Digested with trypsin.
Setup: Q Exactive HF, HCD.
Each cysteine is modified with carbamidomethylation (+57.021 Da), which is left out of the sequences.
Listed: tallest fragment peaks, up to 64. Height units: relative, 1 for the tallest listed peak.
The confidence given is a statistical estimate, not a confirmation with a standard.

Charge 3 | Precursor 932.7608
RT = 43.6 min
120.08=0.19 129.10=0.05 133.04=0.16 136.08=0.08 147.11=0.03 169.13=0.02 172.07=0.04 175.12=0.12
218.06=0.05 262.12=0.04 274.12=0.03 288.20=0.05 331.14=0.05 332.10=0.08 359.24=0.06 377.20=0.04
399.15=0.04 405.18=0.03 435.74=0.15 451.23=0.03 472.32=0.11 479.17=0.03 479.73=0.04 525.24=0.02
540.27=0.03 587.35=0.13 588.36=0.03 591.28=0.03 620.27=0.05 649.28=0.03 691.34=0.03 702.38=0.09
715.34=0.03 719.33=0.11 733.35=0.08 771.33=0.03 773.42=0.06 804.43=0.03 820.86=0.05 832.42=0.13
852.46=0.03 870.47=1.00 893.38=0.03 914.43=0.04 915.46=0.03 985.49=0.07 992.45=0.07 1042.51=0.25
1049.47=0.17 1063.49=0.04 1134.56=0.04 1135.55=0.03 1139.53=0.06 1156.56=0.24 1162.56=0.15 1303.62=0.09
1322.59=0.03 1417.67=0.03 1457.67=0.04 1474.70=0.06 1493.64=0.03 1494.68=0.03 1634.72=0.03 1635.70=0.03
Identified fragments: [(175.12, "y1 +R"), (288.20, "y2 +L"), (359.24, "y3 +A"), (472.32, "y4 +L"), (587.35, "y5 +D"), (702.38, "y6 +D"), (773.42, "y7 +A"), (870.47, "y8 +P"), (435.74, "y8^2"), (985.49, "y9 +D"), (1042.51, "y10 +G"), (1156.56, "y11 +N"), (1303.62, "y12 +F"), (1417.67, "y13 +N"), (1474.70, "y14 +G"), (1634.72, "y15 +C"), (591.28, "b6"), (719.33, "b8 +GA"), (832.42, "b9 +L"), (992.45, "b10 +C"), (1049.47, "b11 +G"), (1162.56, "b12 +L"), (1322.59, "b13 +C"), (1493.64, "b15 +GN"), (852.46, "y8-18"), (1139.53, "y11-17"), (1457.67, "y14-17"), (169.13, "a2"), (691.34, "a8"), (804.43, "a9"), (1134.56, "a12"), (172.07, "GN internal"), (218.06, "CG internal"), (262.12, "NF internal"), (274.12, "LC internal"), (331.14, "LCG internal"), (332.10, "CGN internal"), (399.15, "DPAD internal"), (405.18, "PGSY internal"), (479.17, "CGNF internal"), (120.08, "imm F"), (133.04, "imm C(cam)"), (136.08, "imm Y")]
Potential peptides:
1. VPGSYSGALCGLCGNFNGDPADDLALR 99%
Elemental formula: C118H182N34O41S2 | Calculated monoisotopic mass: 2795.2643 Da | Mass error: -1.3 ppm | Bond coverage: 20 of 26 | Measured neutral mass: 2795.261 Da | Order taken from the database: V1-S6, G7-A8